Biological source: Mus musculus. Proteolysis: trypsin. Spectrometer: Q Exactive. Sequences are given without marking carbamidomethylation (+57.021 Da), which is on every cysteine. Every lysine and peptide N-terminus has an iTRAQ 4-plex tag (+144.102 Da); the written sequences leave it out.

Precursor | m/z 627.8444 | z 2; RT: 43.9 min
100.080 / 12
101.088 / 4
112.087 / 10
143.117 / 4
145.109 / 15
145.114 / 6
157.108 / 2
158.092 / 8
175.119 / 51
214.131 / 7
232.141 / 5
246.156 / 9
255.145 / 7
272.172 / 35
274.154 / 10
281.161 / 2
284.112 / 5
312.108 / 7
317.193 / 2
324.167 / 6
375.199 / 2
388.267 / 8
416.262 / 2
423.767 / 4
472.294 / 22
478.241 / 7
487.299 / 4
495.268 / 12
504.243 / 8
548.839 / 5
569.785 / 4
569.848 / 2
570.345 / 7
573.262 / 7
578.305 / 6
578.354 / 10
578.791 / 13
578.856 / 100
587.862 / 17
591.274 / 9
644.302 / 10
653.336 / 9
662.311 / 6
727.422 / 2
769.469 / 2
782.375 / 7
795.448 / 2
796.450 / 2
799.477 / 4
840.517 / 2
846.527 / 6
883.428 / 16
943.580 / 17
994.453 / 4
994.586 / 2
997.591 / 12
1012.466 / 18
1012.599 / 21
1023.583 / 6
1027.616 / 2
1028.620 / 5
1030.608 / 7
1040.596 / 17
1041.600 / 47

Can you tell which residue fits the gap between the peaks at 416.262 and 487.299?
The spacing comes out at 71.037. That corresponds to alanine (A), residue mass 71.037.

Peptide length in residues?
Length: 9 residues.

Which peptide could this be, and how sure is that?
S[+79.9663]PSKAVAAR
P(correct): 99%
Other candidates: none in contention

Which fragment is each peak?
{"immonium R-NH3": 112.087, "tag ion": 145.109, "y1-H2O": 157.108, "y1-NH3": 158.092, "y1": 175.119, "y2": 246.156, "a1": 284.112, "b1": 312.108, "y3": 317.193, "y4": 416.262, "y7++": 423.767, "y8++": 472.294, "y5": 487.299, "precursor-H3PO4++": 578.856, "b6-H3PO4": 840.517, "y7": 846.527, "y8": 943.580}

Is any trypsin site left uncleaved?
1 missed, following K4.

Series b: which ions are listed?
b1.

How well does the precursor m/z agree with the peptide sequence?
Theoretical m/z = 627.8441, thus error = +0.5 ppm.